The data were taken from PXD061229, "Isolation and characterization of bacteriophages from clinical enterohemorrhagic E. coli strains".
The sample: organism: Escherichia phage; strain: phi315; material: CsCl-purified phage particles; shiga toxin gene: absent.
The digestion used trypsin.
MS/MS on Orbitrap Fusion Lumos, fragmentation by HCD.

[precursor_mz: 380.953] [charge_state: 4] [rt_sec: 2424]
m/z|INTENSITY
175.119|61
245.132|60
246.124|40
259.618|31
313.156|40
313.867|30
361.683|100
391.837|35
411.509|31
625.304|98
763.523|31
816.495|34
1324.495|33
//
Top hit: IMINDVLPPTHDR (90%)
Explained intensity: 58%
Bonds covered: 4 of 12
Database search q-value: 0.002
Observed mass: 1519.783 Da
Peak labels:
- 361.68: y6 2+
- 625.30: y5
- 175.12: y1
- 245.13: b2
- 313.16: y5 2+